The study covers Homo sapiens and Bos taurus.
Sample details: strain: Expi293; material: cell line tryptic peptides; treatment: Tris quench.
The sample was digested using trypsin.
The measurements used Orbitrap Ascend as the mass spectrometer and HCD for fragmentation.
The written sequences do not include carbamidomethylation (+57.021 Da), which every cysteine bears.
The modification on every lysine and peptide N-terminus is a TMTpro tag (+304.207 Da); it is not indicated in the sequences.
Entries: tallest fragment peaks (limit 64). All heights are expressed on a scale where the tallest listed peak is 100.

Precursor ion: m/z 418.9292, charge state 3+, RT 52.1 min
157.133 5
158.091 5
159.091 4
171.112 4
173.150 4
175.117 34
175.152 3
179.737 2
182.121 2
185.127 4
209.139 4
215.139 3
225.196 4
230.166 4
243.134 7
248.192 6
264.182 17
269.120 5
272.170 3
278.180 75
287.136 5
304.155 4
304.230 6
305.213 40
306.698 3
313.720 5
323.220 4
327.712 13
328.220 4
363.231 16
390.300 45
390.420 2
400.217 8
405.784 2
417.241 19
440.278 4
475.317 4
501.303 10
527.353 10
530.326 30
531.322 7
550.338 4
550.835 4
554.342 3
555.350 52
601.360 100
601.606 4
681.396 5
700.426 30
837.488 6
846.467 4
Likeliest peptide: LHVAILER (0.99)
Modified residues: only the fixed ones | Theoretical neutral mass: 1253.7780 Da | Precursor mass error: -9.8 ppm | Share of listed intensity explained: 78% | Bond coverage: 7 of 7 | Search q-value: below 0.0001 | Observed mass: 1253.766 Da | Residues the ladder does not order: none
Identified fragments:
| m/z | ion |
|---|---|
| 601.360 | y5 |
| 278.180 | b2^2 |
| 555.350 | b2 |
| 390.300 | a1 |
| 305.213 | cleaved tag |
| 175.117 | y1 |
| 700.426 | y6 |
| 530.326 | y4 |
| 417.241 | y3 |
| 363.231 | b4^2 |
| 327.712 | b3^2 |
| 527.353 | a2 |
| 400.217 | y3-NH3 |
| 837.488 | y7 |
| 158.091 | y1-NH3 |
| 287.136 | y2-NH3 |
| 157.133 | internal AI-CO |
| 304.155 | y2 |
| 171.112 | internal VA |
| 185.127 | internal AI |